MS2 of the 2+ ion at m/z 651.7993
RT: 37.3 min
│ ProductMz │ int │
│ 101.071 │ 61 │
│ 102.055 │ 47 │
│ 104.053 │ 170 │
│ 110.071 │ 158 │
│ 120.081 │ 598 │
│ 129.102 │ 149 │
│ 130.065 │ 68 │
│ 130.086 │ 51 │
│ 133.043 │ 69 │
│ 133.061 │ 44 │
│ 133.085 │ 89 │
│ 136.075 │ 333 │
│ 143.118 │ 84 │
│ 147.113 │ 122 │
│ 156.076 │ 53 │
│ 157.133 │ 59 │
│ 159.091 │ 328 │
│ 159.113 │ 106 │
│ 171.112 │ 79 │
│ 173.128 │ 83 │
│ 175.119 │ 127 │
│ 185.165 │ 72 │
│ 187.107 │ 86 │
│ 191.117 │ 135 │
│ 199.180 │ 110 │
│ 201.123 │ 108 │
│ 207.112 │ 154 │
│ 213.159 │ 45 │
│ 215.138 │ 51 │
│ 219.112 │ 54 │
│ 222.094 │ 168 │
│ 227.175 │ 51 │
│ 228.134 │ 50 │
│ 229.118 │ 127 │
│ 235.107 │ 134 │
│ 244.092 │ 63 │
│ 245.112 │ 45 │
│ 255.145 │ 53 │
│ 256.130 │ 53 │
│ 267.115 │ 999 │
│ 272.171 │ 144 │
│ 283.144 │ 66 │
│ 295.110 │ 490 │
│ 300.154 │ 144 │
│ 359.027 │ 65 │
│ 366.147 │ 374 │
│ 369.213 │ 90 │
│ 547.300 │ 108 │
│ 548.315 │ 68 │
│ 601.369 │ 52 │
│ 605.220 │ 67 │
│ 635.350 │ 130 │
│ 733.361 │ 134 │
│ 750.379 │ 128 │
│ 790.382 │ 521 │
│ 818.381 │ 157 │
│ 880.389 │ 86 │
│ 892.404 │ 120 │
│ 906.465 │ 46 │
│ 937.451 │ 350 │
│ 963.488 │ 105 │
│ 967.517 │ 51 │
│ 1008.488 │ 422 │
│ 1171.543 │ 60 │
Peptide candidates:
#1 MYAFGGEFQPR, 0.99
Formula: C60H83N15O16S; Calculated mass: 1301.5863 Da; Precursor mass error: -1.7 ppm; Explained intensity: 59%; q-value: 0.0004; Residues whose order the peaks leave open: G6-E7, F8-Q9
Peak identities: {"imm Q": 101.071, "imm E": 102.055, "imm M": 104.053, "imm F": 120.081, "imm Y": 136.075, "y1": 175.119, "internal AF-CO": 191.117, "internal YA-CO": 207.112, "internal AF": 219.112, "internal YA": 235.107, "internal GGE": 244.092, "y2-NH3": 255.145, "a2": 267.115, "y2": 272.171, "b2": 295.110, "b3": 366.147, "y4": 547.300, "y6": 733.361, "y7": 790.382, "y8": 937.451, "y9": 1008.488, "y10": 1171.543}

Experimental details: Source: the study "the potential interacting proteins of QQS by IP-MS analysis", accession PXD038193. Material from Arabidopsis thaliana was analysed. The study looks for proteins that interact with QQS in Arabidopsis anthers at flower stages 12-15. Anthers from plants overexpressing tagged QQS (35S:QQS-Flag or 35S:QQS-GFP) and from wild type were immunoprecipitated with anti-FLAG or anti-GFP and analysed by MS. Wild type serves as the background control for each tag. Experimental condition: material: anthers; time: flower stage 12-15; genotype: QQS overexpression (35S:QQS-Flag); extract: anti-FLAG immunoprecipitation. Digestion of the proteins employed trypsin. Fragmentation by HCD; spectra measured on LTQ.